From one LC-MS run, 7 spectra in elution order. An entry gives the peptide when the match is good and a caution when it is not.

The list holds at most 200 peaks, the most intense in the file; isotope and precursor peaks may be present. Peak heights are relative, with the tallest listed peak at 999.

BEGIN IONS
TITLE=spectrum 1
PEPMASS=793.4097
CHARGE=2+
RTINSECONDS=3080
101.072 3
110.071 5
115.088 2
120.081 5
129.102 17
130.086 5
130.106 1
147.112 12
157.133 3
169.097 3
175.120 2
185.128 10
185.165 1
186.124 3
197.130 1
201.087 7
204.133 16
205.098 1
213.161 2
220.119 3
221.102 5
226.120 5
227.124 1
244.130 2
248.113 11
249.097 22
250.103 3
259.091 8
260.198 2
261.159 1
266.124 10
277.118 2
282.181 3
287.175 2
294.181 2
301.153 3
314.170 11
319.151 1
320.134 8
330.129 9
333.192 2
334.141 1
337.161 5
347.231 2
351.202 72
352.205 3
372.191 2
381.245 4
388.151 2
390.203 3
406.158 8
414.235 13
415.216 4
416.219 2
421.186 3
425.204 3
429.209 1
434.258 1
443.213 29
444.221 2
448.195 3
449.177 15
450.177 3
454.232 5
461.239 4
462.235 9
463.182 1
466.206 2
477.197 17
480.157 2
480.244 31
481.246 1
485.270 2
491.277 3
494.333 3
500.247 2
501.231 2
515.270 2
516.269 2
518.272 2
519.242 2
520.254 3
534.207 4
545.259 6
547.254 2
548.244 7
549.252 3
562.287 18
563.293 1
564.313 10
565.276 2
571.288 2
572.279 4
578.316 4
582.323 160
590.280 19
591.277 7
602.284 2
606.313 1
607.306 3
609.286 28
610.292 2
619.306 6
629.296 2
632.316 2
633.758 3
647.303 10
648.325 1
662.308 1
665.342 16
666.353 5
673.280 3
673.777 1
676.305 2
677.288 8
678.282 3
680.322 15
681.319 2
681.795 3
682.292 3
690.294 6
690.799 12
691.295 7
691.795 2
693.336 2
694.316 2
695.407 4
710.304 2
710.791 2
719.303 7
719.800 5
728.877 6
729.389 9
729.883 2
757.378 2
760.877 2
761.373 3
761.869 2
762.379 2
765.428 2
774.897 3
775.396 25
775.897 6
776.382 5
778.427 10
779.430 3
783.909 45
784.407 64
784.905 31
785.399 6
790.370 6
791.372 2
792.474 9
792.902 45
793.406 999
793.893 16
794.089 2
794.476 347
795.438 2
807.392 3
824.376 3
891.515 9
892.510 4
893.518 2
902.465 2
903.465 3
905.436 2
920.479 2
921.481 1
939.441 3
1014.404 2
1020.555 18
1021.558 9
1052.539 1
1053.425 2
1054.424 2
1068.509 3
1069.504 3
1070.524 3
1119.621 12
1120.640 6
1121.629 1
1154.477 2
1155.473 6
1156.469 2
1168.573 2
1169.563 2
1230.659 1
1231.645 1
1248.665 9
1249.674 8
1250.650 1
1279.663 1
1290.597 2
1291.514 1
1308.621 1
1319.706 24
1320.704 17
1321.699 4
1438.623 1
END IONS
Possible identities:
* QHAEVELISSGSSIK with an M+1 precursor [90%]
Monoisotopic mass: 1583.8155 Da; Order taken from the database: none
Peak assignments:
147.112	y_1
260.198	y_2
347.231	y_3
434.258	y_4
491.277	y_5
578.316	y_6
665.342	y_7
778.427	y_8
891.515	y_9
1020.555	y_10
1119.621	y_11
1248.665	y_12
1319.706	y_13
728.877	y_14^2
266.124	b_2
337.161	b_3
466.206	b_4
565.276	b_5
694.316	b_6
807.392	b_7
920.479	b_8
129.102	y_1-18
130.086	y_1-17
648.325	y_7-17
1230.659	y_12-18
1231.645	y_12-17
248.113	b_2-18
249.097	b_2-17
319.151	b_3-18
320.134	b_3-17
448.195	b_4-18
449.177	b_4-17
547.254	b_5-18
548.244	b_5-17
676.305	b_6-18
677.288	b_6-17
790.370	b_7-17
902.465	b_8-18
903.465	b_8-17
1308.621	b_13-17
101.072	a_1
783.909	p-18^2
784.407	p-17^2
110.071	H immonium
130.106	y_1-18 isotope
250.103	b_2-17 isotope
450.177	b_4-17 isotope
549.252	b_5-17 isotope
779.430	y_8 isotope
784.905	p-17^2 isotope
791.372	b_7-17 isotope
892.510	y_9 isotope
893.518	y_9 2nd isotope
921.481	b_8 isotope
1021.558	y_10 isotope
1249.674	y_12 isotope
1320.704	y_13 isotope
1321.699	y_13 2nd isotope

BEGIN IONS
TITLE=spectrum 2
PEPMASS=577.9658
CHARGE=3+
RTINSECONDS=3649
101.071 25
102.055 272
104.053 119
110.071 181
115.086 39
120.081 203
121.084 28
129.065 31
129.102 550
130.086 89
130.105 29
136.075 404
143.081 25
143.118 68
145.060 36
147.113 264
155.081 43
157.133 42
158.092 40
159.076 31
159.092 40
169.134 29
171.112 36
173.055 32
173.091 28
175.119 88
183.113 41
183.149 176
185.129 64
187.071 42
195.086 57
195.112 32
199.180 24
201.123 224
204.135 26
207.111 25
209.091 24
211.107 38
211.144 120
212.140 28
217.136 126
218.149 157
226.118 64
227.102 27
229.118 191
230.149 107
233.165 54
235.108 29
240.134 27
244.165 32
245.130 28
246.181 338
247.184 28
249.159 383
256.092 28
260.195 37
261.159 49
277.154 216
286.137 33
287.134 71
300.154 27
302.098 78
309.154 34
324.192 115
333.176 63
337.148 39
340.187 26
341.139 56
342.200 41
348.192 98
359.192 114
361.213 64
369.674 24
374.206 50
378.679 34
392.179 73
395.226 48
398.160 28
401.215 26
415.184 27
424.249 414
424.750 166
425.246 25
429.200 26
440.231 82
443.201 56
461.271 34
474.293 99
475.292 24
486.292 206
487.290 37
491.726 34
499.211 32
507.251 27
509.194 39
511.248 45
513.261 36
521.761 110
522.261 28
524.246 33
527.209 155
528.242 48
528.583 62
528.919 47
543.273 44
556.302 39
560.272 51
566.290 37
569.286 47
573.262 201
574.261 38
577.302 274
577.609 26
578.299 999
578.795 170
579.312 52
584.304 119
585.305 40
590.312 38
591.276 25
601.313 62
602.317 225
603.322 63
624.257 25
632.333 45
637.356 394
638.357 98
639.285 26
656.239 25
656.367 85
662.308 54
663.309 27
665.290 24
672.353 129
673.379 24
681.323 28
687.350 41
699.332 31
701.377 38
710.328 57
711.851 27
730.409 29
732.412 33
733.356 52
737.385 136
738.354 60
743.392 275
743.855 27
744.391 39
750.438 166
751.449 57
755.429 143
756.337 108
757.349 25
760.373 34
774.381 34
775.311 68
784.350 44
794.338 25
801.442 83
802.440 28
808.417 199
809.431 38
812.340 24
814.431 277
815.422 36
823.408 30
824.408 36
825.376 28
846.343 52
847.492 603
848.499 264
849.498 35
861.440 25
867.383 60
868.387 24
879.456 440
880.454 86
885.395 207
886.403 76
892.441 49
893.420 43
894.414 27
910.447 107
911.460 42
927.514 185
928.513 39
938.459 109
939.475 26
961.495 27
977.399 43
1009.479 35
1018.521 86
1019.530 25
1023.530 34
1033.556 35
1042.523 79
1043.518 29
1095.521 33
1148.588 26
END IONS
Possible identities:
* TKEPGAN(deam)GEPLYLDVK [95%]
Monoisotopic mass: 1730.8727 Da; Precursor error: +1.7 ppm; Order taken from the database: T1-K2, P4-G5, L13-D14
Peak assignments:
147.113	y_1
246.181	y_2
474.293	y_4
637.356	y_5
750.438	y_6
847.492	y_7
424.249	y_7^2
1033.556	y_9
1148.588	y_10
687.350	y_13^2
230.149	b_2
359.192	b_3
513.261	b_5
584.304	b_6
699.332	b_7
378.679	b_8^2
885.395	b_9
443.201	b_9^2
491.726	b_10^2
1095.521	b_11
743.855	b_14^2
129.102	y_1-18
130.086	y_1-17
601.313	y_11-18^2
212.140	b_2-18
566.290	b_6-18
681.323	b_7-18
369.674	b_8-18^2
867.383	b_9-18
226.118	int. PGA
302.098	int. N(deam)GE
340.187	int. EPL
374.206	int. PLY
392.179	int. YLD
487.290	int. PLYL
527.209	int. PGAN(deam)GE
602.317	int. PLYLD
102.055	E immonium
136.075	Y immonium
130.105	y_1-18 isotope
247.184	y_2 isotope
424.750	y_7^2 isotope
475.292	y_4 isotope
585.305	b_6 isotope
603.322	int. PLYLD isotope
638.357	y_5 isotope
751.449	y_6 isotope
848.499	y_7 isotope
849.498	y_7 2nd isotope
868.387	b_9-18 isotope
886.403	b_9 isotope

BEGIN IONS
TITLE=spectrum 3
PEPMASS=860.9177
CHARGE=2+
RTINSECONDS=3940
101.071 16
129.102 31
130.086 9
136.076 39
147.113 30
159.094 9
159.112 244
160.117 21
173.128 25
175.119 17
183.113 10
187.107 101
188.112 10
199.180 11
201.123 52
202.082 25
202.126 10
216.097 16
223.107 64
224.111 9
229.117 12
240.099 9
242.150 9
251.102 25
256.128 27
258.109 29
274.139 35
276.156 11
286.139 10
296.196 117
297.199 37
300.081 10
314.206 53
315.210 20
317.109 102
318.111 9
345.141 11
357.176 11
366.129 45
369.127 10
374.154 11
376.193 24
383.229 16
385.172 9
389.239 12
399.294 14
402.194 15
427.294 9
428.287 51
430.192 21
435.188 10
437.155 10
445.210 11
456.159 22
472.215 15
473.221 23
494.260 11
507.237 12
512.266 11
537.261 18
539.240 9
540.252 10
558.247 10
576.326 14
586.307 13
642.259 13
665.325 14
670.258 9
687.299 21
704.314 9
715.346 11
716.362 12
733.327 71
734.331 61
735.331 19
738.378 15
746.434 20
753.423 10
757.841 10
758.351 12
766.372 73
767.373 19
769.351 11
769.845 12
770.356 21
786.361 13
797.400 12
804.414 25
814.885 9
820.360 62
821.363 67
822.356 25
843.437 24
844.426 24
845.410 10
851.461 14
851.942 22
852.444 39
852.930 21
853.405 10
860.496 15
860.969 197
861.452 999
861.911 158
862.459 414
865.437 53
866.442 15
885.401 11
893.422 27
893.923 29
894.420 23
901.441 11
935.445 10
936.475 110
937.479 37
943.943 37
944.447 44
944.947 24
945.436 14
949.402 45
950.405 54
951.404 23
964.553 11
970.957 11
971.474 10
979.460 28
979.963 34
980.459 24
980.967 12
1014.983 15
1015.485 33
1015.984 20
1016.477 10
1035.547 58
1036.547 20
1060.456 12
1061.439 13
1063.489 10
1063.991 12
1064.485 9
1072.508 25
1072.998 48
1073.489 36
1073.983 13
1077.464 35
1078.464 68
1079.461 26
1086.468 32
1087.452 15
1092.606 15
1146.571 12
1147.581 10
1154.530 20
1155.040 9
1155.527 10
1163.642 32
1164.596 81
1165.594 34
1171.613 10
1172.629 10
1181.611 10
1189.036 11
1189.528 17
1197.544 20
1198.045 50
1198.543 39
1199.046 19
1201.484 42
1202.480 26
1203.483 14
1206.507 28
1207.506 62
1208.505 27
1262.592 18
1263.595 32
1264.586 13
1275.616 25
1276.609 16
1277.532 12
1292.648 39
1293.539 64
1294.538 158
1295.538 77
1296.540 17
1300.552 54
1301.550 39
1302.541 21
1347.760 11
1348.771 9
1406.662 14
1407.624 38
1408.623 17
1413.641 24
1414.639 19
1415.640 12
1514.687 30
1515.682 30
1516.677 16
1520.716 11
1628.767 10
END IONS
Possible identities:
* LSLLSEQESPEMSNR with an M+1 precursor [99%]
Monoisotopic mass: 1718.8145 Da; Order taken from the database: L1-S2, P10-E11, S13-N14
Peak assignments:
175.119	y_1
376.193	y_3
507.237	y_4
733.327	y_6
820.360	y_7
949.402	y_8
1077.464	y_9
1206.507	y_10
1293.539	y_11
201.123	b_2
314.206	b_3
427.294	b_4
183.113	b_2-18
296.196	b_3-18
1413.641	b_13-18
173.128	a_2
399.294	a_4
101.071	Q immonium
202.126	b_2 isotope
297.199	b_3-18 isotope
315.210	b_3 isotope
734.331	y_6 isotope
735.331	y_6 2nd isotope
821.363	y_7 isotope
950.405	y_8 isotope
951.404	y_8 2nd isotope
1078.464	y_9 isotope
1079.461	y_9 2nd isotope
1207.506	y_10 isotope
1208.505	y_10 2nd isotope
1294.538	y_11 isotope
1295.538	y_11 2nd isotope
1296.540	y_11 3rd isotope
1414.639	b_13-18 isotope
1415.640	b_13-18 2nd isotope

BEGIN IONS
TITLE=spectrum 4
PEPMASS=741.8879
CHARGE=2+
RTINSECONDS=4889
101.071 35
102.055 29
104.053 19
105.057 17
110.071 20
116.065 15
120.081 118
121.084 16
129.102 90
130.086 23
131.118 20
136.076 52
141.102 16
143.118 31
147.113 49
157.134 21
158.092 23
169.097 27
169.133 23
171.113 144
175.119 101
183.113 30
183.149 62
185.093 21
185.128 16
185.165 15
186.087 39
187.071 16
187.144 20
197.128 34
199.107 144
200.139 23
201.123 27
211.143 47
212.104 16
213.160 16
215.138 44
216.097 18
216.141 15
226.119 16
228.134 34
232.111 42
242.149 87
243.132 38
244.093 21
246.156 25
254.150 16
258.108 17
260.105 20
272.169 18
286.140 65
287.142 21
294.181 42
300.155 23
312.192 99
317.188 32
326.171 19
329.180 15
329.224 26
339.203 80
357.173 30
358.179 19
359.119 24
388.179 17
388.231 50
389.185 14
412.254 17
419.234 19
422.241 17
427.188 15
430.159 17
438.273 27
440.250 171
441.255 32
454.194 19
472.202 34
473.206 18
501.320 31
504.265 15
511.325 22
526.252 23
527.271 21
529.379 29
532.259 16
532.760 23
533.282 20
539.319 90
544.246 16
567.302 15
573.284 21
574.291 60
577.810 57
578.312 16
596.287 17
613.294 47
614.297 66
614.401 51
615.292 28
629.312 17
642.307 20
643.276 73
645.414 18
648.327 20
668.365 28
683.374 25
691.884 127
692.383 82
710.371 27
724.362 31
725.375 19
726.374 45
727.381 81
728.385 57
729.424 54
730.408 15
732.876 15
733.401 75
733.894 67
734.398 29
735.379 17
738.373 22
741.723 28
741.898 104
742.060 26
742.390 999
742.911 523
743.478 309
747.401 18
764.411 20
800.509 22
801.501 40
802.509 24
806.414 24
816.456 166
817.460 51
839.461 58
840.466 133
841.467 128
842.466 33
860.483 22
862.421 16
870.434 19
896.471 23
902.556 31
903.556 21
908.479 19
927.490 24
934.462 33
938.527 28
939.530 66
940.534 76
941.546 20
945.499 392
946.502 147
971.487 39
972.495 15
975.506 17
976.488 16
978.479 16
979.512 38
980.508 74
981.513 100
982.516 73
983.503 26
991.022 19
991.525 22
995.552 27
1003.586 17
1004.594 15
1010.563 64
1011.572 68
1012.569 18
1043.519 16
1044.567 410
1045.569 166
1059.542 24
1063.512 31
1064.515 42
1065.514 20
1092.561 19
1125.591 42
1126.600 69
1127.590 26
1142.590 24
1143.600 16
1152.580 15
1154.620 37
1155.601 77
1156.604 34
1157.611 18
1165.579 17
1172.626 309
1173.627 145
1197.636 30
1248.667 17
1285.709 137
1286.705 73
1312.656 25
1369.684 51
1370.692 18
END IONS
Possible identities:
* IGDADAVLLSYTSR with an M+2 precursor [90%]
Monoisotopic mass: 1479.7569 Da; Order taken from the database: I1-G2, S10-S13
Peak assignments:
175.119	y_1
613.294	y_5
726.374	y_6
839.461	y_7
938.527	y_8
171.113	b_2
286.140	b_3
357.173	b_4
472.202	b_5
642.307	b_7
158.092	y_1-17
454.194	b_5-18
143.118	a_2
329.180	a_4
136.076	Y immonium
287.142	b_3 isotope
473.206	b_5 isotope
614.297	y_5 isotope
727.381	y_6 isotope
728.385	y_6 2nd isotope
840.466	y_7 isotope
841.467	y_7 2nd isotope
842.466	y_7 3rd isotope
939.530	y_8 isotope
940.534	y_8 2nd isotope

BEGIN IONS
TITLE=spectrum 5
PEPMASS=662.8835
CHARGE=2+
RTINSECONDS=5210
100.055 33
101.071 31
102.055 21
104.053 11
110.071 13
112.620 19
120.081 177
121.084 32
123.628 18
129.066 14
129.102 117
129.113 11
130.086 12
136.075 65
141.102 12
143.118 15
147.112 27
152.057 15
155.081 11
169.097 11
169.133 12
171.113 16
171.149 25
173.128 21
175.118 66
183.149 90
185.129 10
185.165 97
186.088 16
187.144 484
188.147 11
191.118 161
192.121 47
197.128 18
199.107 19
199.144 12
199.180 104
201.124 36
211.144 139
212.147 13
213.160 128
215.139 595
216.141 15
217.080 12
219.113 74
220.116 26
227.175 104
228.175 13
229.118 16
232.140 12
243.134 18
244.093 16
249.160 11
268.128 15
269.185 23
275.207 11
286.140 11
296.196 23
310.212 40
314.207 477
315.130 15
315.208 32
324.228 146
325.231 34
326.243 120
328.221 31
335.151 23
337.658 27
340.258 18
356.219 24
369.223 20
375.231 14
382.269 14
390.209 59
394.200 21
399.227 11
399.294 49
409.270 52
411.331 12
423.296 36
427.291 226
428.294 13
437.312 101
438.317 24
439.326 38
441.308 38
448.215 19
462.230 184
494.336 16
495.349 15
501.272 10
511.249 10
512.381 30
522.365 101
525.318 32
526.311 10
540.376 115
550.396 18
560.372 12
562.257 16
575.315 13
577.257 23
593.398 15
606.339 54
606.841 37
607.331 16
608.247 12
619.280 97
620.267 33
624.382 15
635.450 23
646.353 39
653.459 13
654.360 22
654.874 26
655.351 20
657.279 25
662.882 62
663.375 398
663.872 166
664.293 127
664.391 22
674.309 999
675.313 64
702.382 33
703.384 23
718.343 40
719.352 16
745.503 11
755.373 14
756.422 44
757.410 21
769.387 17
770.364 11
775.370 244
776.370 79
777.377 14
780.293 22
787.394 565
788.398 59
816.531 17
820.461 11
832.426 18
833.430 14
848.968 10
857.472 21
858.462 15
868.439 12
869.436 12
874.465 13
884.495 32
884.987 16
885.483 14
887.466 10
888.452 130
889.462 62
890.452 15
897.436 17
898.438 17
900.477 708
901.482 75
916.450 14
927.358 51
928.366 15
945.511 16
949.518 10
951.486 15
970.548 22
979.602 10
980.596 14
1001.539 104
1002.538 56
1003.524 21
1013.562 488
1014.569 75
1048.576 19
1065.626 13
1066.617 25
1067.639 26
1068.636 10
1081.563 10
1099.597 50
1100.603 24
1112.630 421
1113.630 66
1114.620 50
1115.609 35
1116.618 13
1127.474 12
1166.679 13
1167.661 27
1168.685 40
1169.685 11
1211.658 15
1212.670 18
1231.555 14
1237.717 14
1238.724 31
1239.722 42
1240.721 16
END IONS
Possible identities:
* IPILLGVGGN(deam)NTR [85%]
Monoisotopic mass: 1323.7510 Da; Precursor error: +1.1 ppm; Order taken from the database: G9-N10, N11-T12
Peak assignments:
175.118	y_1
390.209	y_3
562.257	y_5
619.280	y_6
718.343	y_7
775.370	y_8
888.452	y_9
1001.539	y_10
501.272	y_10^2
606.339	y_12^2
211.144	b_2
324.228	b_3
437.312	b_4
550.396	b_5
745.503	b_8-18
183.149	a_2
662.882	p^2
129.113	R immonium
212.147	b_2 isotope
325.231	b_3 isotope
438.317	b_4 isotope
606.841	y_12^2 isotope
719.352	y_7 isotope
776.370	y_8 isotope
777.377	y_8 2nd isotope
889.462	y_9 isotope
1002.538	y_10 isotope

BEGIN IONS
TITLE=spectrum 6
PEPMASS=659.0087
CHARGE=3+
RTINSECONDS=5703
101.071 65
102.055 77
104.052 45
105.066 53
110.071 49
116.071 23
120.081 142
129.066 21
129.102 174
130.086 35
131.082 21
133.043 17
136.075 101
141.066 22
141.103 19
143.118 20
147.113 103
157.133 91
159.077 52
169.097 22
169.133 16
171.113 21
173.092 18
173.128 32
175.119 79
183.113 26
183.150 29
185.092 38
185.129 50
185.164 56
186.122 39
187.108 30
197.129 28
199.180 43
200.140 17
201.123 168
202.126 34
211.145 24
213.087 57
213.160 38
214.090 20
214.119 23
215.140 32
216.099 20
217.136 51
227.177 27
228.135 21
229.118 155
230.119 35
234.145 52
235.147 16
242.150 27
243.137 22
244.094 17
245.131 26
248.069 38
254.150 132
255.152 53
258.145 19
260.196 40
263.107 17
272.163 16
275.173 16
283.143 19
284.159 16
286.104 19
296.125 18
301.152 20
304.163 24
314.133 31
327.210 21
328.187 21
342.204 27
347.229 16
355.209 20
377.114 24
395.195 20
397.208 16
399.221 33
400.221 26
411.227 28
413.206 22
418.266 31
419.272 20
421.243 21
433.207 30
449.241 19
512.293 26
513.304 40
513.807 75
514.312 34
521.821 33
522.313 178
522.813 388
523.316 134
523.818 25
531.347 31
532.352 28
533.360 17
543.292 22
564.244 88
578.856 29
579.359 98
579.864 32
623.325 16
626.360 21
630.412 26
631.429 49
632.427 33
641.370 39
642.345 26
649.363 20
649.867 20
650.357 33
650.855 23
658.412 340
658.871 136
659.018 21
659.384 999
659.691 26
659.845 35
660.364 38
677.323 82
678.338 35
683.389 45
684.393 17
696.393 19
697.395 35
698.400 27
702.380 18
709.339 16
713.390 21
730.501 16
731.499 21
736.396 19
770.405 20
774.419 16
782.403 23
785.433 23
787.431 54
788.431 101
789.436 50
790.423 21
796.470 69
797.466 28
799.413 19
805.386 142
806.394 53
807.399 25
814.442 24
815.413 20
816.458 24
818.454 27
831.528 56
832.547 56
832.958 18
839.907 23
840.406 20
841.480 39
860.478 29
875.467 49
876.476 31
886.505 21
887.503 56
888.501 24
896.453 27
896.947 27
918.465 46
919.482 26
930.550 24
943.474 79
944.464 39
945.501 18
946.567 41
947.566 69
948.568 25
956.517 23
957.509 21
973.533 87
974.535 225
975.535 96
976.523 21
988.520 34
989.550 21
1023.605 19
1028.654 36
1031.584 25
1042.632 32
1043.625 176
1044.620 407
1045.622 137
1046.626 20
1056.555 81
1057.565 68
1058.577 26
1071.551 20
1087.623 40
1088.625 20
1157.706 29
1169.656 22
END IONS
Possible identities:
* KEVINETELIQLMEER with an M+1 precursor [90%]
Monoisotopic mass: 1973.0139 Da; Order taken from the database: K1-E2, V3-E6
Peak assignments:
175.119	y_1
304.163	y_2
433.207	y_3
564.244	y_4
677.323	y_5
805.386	y_6
918.465	y_7
258.145	b_2
713.390	b_6
814.442	b_7
943.474	b_8
1056.555	b_9
1169.656	b_10
649.363	b_11^2
284.159	b_5-17^2
697.395	b_12-17^2
101.071	Q immonium
102.055	E immonium
104.052	M immonium
649.867	b_11^2 isotope
806.394	y_6 isotope
807.399	y_6 2nd isotope
1057.565	b_9 isotope
1058.577	b_9 2nd isotope

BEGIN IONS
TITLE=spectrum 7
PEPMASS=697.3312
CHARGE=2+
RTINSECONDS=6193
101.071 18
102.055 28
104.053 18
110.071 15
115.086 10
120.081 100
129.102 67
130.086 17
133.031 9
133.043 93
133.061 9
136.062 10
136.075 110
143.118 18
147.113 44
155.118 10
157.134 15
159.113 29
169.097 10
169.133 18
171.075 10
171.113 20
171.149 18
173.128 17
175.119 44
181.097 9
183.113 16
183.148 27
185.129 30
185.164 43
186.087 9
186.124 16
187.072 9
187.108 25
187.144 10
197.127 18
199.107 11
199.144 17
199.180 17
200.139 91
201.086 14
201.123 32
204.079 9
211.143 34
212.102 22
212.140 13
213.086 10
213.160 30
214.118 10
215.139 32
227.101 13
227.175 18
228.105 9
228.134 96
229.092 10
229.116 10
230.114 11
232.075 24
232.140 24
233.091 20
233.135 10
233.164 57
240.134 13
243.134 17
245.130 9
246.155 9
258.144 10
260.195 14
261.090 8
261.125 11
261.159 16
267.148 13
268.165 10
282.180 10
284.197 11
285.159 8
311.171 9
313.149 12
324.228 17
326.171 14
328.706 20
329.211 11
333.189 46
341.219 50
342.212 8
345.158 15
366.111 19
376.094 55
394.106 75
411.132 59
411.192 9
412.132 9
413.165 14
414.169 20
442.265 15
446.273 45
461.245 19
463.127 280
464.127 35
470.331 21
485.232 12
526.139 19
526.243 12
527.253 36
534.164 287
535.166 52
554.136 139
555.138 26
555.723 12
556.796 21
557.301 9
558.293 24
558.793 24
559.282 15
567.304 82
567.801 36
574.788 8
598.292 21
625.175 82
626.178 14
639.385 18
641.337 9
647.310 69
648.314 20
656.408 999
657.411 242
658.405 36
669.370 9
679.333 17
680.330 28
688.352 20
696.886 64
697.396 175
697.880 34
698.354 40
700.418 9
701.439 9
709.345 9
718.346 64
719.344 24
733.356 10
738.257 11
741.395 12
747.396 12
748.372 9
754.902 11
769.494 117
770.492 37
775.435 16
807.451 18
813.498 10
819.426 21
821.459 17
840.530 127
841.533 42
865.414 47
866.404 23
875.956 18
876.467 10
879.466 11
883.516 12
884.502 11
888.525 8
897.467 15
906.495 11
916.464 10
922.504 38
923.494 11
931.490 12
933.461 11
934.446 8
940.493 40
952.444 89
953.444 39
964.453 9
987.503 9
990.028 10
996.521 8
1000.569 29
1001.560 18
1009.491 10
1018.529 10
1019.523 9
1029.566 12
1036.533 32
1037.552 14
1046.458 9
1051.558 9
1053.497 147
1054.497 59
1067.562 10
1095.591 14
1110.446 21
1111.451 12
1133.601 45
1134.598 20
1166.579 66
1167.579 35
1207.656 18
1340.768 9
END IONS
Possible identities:
* C(pyrocam)SYC(cam)AIPIITGR [70%]
Peak assignments:
175.119	y_1
232.140	y_2
333.189	y_3
446.273	y_4
656.408	y_6
328.706	y_6^2
769.494	y_7
840.530	y_8
1000.569	y_9
394.106	b_3
554.136	b_4
625.175	b_5
738.257	b_6
639.385	y_6-17
376.094	b_3-18
366.111	a_3
526.139	a_4
282.180	int. AIP
324.228	int. IPI
345.158	int. C(cam)AI
411.132	int. SYC(cam)
133.043	C(cam) immonium
136.075	Y immonium
329.211	y_6^2 isotope
412.132	int. SYC(cam) isotope
555.138	b_4 isotope
626.178	b_5 isotope
657.411	y_6 isotope
770.492	y_7 isotope
841.533	y_8 isotope

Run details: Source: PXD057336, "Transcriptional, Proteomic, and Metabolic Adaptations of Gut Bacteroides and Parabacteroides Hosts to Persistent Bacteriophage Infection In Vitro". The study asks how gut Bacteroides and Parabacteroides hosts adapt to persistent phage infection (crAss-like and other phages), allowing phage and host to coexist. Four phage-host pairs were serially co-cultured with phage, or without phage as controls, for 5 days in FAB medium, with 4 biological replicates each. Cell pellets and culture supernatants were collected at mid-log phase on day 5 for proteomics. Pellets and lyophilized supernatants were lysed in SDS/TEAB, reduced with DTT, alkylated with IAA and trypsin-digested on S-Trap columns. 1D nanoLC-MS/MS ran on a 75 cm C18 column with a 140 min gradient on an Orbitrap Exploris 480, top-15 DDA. Proteolytic enzyme: trypsin. These are HCD spectra acquired on Orbitrap Exploris 480.